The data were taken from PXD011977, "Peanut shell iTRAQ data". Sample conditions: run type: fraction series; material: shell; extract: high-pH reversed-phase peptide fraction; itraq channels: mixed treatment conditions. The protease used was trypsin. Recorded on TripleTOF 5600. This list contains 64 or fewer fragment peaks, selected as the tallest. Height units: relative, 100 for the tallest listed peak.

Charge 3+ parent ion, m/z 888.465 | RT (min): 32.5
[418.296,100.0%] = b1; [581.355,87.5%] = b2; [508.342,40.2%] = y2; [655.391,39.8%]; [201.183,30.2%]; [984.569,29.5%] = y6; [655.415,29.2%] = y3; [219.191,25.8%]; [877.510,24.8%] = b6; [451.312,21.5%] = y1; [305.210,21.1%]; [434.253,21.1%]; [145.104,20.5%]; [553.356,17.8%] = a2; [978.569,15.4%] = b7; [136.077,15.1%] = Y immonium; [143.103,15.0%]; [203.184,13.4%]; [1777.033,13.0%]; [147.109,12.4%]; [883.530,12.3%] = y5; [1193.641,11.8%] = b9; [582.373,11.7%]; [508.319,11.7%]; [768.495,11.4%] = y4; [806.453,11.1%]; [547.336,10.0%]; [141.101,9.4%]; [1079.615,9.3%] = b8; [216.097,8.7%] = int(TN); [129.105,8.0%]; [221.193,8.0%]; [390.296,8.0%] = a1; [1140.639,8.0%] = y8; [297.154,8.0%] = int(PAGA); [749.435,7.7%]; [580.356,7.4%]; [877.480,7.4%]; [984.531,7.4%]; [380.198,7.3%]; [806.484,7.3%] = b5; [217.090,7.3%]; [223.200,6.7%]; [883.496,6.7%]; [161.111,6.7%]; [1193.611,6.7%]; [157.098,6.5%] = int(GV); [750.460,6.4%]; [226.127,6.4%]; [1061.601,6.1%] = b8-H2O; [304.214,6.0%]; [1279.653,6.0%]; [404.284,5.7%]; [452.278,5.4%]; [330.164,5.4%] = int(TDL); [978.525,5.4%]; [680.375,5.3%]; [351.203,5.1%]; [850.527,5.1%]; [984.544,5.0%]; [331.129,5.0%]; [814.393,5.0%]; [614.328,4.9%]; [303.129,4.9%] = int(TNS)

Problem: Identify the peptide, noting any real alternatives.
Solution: [+304.2054]-LYPAGATTNSQDGVTDLFGK[+304.2054] (0.99)

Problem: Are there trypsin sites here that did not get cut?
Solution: The peptide contains none.

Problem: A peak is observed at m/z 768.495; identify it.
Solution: The peak at m/z 768.495 is the ion y4, which here means the last 4 residues (LFGK), charge 1+.